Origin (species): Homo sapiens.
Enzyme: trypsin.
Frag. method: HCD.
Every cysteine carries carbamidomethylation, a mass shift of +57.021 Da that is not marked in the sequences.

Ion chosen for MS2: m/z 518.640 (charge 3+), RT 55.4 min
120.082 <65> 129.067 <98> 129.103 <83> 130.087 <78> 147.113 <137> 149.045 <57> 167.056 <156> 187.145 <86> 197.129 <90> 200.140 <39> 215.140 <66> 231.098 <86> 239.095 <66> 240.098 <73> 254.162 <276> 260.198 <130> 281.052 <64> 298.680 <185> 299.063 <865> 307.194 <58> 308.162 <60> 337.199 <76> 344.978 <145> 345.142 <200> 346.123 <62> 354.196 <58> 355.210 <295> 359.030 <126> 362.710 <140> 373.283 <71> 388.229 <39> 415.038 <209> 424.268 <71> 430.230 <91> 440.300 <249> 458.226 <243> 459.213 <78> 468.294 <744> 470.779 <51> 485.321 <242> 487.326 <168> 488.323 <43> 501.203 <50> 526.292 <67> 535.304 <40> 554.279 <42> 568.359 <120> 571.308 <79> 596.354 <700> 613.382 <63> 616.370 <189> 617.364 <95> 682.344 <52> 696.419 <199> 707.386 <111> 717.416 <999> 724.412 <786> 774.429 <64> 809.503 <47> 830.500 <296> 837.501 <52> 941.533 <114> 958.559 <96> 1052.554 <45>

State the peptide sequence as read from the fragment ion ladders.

The precursor ion (m/z 518.640, charge 3+) has a neutral mass of 1552.898 Da.

The y ladder begins at 19.018 (water plus a proton) and is read from the C-terminus:
y1 147.113: +128.095 = K
y2 260.198: +113.085 = L/I
y3 373.283: +113.085 = L/I
y4 487.326: +114.043 = N
y5 616.370: +129.044 = E
y6 717.416: +101.046 = T
y7 830.500: +113.084 = L/I
y8 958.559: +128.059 = Q
The gap from the last y ion to the whole peptide (MH+) is 595.35, which corresponds to a gap of unknown composition

b-ion series, N-terminus onward, starting at 1.007 (a proton):
b2 254.162: +253.155 = possibly P + R (order not shown)
b3 355.210: +101.048 = T
b4 468.294: +113.084 = L/I
b5 596.354: +128.060 = Q
b6 724.412: +128.058 = Q
b7 837.501: +113.089 = L/I

The steps fix [gap 253.155]TLQQLTENLLK, where a mass stands for residues that they leave open. L stands for leucine or isoleucine, which have the same mass.

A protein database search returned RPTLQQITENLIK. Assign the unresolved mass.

253.155 = RP (calculated 253.154)
Its calculated mass is 1552.894 Da, and the precursor gives 1552.898.

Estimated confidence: very strong, 99%
Peak identities: 147.113 [y1 +K] | 260.198 [y2 +I] | 373.283 [y3 +L] | 187.145 [y3++] | 487.326 [y4 +N] | 616.370 [y5 +E] | 717.416 [y6 +T] | 830.500 [y7 +I] | 958.559 [y8 +Q] | 254.162 [b2 +RP] | 355.210 [b3 +T] | 468.294 [b4 +L] | 596.354 [b5 +Q] | 298.680 [b5++] | 724.412 [b6 +Q] | 362.710 [b6++] | 837.501 [b7 +I] | 129.103 [y1-H2O] | 130.087 [y1-NH3] | 941.533 [y8-NH3] | 470.779 [y8-H2O++] | 535.304 [y9-NH3++] | 337.199 [b3-H2O] | 707.386 [b6-NH3] | 354.196 [b6-NH3++] | 440.300 [a4] | 568.359 [a5] | 696.419 [a6] | 809.503 [a7] | 197.129 [int. TL-H2O] | 215.140 [int. TL] | 231.098 [int. TE] | 345.142 [int. TEN] | 458.226 [int. ITEN]